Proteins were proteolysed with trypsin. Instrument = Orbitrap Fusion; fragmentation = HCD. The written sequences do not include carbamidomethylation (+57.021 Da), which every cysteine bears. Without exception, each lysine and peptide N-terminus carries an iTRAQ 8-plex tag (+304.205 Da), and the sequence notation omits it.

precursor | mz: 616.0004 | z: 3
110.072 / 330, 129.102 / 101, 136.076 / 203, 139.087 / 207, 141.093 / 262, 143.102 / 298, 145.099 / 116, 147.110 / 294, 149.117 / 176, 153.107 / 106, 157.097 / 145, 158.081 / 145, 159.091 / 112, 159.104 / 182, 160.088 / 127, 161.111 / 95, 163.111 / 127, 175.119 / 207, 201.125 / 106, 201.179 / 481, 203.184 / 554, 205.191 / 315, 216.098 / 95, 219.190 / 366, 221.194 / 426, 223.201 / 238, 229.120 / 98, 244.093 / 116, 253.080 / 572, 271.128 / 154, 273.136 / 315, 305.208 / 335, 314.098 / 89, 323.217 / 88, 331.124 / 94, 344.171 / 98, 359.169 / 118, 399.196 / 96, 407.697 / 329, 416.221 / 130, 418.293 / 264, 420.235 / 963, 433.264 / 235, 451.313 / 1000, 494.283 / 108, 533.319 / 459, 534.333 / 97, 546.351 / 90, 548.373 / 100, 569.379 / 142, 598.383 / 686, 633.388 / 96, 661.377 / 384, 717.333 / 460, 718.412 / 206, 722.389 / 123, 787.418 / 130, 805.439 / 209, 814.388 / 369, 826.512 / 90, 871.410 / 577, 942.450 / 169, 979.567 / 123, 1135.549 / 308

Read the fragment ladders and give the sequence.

For the precursor at m/z 616.0004 in charge state 3+, the neutral mass is 1844.979 Da.

Starting from water plus a proton (19.018), the y series reads from the C-terminus:
y1 451.313: +432.295 = K(+304.21)
y2 598.383: +147.070 = F
y4 826.512: +228.129 = a gap that could be D + L/I, or E + V
Delta mass, final y ion to intact peptide (MH+): 1019.47 = residues not identified by this step

b series, N-terminal residue first, counted from a proton (1.007):
b1 420.235: +419.228 = D with the terminal +304.21
b2 533.319: +113.084 = L/I
b3 661.377: +128.058 = Q
b4 718.412: +57.035 = G
b5 805.439: +87.027 = S
b ion 1135.549: +330.110 = residues not identified by this step
(MH+ - H2O) less the final b ion: 692.43 = residues not identified by this step

The complement of y 826.512 lies 215.04 from b 805.439: residues not identified by this step
The complement of y 826.512 lies 115.07 from b 1135.549: D
The complement of y 598.383 lies 113.06 from b 1135.549: L/I

The steps fix DLQGS[215.04 Da]DLFK, where a mass stands for residues that they leave open. Mass does not tell L from I, so L stands for either.

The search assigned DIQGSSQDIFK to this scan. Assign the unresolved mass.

215.04: SQ, 215.091 by calculation
Its calculated mass is 1845.009 Da, and the precursor gives 1844.979.

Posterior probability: 90%
Assignments:
331.124: int(SQD)
420.235: b1
451.313: y1
533.319: b2
598.383: y2
633.388: a3
661.377: b3
718.412: b4
787.418: b5-H2O
805.439: b5
826.512: y4
1135.549: b8